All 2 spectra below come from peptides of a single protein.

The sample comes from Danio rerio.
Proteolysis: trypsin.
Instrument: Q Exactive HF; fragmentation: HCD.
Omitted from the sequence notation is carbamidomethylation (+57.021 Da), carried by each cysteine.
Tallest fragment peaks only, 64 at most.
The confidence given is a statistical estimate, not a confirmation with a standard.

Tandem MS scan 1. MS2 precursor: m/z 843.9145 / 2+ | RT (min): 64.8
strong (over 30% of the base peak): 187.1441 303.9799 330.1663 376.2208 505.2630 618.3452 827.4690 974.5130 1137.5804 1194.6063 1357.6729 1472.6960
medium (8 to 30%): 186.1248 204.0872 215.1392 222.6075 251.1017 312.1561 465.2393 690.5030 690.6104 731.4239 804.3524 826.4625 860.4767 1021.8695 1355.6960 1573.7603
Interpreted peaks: 376.2208 -> y3, 505.2630 -> y4, 618.3452 -> y5, 731.4239 -> y6, 860.4767 -> y7, 974.5130 -> y8, 1137.5804 -> y9, 1194.6063 -> y10, 1357.6729 -> y11, 1472.6960 -> y12, 1573.7603 -> y13, 215.1392 -> b2, 330.1663 -> b3, 312.1561 -> b3-H2O, 187.1441 -> a2
Assignment: ITDYGYNEILETQK
Match probability: 99%
Close rivals: n/a

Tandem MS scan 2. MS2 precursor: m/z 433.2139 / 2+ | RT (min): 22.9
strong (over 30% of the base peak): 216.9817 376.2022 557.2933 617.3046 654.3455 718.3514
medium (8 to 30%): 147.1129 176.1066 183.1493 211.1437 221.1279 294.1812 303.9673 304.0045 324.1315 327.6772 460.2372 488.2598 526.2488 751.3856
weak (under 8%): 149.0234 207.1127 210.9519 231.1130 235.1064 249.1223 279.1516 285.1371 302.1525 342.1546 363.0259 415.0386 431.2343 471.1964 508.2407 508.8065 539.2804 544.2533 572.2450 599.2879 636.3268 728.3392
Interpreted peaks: 147.1129 -> y1, 294.1812 -> y2, 431.2343 -> y3, 488.2598 -> y4, 617.3046 -> y5, 718.3514 -> y6, 249.1223 -> b2, 572.2450 -> b5, 599.2879 -> y5-H2O, 231.1130 -> b2-H2O, 221.1279 -> a2, 544.2533 -> a5, 324.1315 -> EGH internal, 342.1546 -> GHF internal, 471.1964 -> EGHF internal
Assignment: FTEGHFK
Match probability: 99%
Close rivals: n/a

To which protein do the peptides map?
Retinal guanylyl cyclase 2 isoform X1 (gucy2f, A0AC58H9Z6).

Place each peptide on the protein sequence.
FTEGHFK (580-586), ITDYGYNEILETQK (687-700).

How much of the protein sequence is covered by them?
21 of 1107 amino acid residues (2%).